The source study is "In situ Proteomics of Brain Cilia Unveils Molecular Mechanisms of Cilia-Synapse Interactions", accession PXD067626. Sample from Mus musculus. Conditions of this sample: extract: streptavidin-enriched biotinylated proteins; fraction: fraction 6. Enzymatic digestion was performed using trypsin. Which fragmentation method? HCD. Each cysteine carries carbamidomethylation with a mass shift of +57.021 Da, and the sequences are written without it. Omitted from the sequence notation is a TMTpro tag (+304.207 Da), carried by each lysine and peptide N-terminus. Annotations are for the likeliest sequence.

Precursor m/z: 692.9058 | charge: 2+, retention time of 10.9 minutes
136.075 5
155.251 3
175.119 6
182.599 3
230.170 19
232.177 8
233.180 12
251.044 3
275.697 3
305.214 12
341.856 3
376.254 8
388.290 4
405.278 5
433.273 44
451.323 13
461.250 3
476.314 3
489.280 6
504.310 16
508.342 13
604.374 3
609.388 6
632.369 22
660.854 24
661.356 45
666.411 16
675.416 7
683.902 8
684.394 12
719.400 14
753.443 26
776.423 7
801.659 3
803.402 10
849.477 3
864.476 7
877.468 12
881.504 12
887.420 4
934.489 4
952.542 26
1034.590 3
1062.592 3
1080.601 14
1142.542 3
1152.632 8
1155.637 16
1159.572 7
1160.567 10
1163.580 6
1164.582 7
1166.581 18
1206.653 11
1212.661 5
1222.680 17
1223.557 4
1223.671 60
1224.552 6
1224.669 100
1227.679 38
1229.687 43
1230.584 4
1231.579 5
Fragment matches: y1 +K at 451.323; y2 +G at 508.342; y3 +T at 609.388; y4 +G at 666.411; y5 +S at 753.443; y6 +Q at 881.504; y7 +A at 952.542; b1 +Q at 433.273; b2 +A at 504.310; b3 +Q at 632.369; b4 +S at 719.400; b5 +G at 776.423; b6 +T at 877.468; b7 +G at 934.489; y6-NH3 at 864.476; a1 at 405.278; a2 at 476.314; a3 at 604.374; a6 at 849.477; precursor-H2O 2+ at 683.902; precursor-NH3 2+ at 684.394; cleaved tag at 305.214
Assignment: QAQSGTGK
Assignment confidence: high
Calculated mass: 1383.7967 Da | Precursor mass error: +0.2 ppm | Bond coverage: 7 of 7 | Cleavage: one end was not made by the enzyme